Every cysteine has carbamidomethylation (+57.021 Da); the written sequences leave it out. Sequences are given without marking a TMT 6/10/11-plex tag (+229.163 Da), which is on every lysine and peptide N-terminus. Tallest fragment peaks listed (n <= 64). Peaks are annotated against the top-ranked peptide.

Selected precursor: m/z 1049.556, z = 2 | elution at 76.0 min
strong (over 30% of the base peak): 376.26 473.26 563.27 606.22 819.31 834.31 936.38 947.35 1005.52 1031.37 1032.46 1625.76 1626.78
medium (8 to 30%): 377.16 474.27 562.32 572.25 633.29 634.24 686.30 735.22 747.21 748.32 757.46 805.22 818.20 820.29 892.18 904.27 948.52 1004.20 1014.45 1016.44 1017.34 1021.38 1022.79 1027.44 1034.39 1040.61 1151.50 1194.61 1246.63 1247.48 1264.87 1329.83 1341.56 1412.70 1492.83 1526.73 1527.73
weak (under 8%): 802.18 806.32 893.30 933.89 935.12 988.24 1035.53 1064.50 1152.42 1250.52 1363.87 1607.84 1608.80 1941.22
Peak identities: [(473.26, "y2"), (1625.76, "b12"), (606.22, "b3"), (947.35, "b6"), (834.31, "b5"), (376.26, "y1"), (1626.78, "b12 isotope"), (1151.50, "y8"), (1264.87, "y9"), (1492.83, "y11"), (735.22, "b4"), (1040.61, "precursor-H2O++"), (1526.73, "b11"), (1412.70, "b10"), (1527.73, "b11 isotope"), (686.30, "y4"), (948.52, "b6 isotope"), (757.46, "y5"), (1034.39, "b7"), (1017.34, "b7-NH3"), (572.25, "y3"), (1246.63, "y9-H2O"), (904.27, "y6"), (633.29, "y9++"), (1341.56, "b9"), (1194.61, "b8"), (747.21, "y11++"), (1016.44, "b7-H2O"), (1035.53, "b7 isotope"), (1064.50, "y7"), (1363.87, "y10"), (1152.42, "y8 isotope")]
Candidate: NFDEVISCFANVPK (firm, 99%)
Modifications: only the fixed ones
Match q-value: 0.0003
Protein: Acetyl-CoA carboxylase 2 (ACACB, O00763)
Taxon: Homo sapiens

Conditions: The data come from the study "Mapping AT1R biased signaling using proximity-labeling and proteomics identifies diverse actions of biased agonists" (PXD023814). In terms of species, the sample is from Homo sapiens. Experimental condition: material: cells (streptavidin-enriched proximity-labeled proteins); genotype: doxycycline-inducible AT1R-APEX overexpression; extract: biotin-streptavidin enrichment; method: TMT multiplexed labeling, Orbitrap. Proteins were digested with trypsin. Fragment ions were generated by CID. Fragments were measured at unit resolution, so match them within 0.5 m/z.